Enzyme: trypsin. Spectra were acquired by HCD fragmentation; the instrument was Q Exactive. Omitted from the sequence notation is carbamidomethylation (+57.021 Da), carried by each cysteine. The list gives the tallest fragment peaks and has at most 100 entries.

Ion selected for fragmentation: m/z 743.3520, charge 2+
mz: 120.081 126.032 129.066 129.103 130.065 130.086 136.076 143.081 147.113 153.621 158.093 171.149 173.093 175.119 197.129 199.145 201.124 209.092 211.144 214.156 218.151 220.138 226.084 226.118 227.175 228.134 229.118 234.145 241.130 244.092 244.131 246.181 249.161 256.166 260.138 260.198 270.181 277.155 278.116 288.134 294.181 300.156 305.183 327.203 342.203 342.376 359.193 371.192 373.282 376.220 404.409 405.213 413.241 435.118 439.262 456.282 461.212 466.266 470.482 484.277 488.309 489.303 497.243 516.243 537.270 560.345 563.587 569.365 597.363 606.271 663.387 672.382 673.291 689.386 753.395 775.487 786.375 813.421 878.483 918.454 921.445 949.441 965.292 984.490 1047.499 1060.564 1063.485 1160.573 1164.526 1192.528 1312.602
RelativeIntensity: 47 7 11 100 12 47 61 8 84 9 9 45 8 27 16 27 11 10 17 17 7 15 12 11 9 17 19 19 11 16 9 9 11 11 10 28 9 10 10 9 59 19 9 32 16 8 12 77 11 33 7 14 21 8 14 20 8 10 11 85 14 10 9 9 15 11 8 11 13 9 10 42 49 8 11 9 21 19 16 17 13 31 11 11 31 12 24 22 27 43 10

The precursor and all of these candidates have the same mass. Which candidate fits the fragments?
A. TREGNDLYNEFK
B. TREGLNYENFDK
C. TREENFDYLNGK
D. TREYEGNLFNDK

Answer: A
For the b and y ions, the match counts are 9 for A, 1 for B, 2 for C and 1 for D.

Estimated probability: 99%
Annotation: 120.081 is F immonium | 129.103 is y1-H2O | 130.086 is y1-NH3 | 136.076 is Y immonium | 147.113 is y1 | 241.130 is b2-NH3 | 277.155 is y2-NH3 | 294.181 is y2 | 405.213 is y3-H2O | 537.270 is y4 | 606.271 is y10-NH3++ | 673.291 is b6 | 786.375 is b7 | 813.421 is y6 | 921.445 is a8 | 949.441 is b8 | 1063.485 is b9 | 1164.526 is a10 | 1192.528 is b10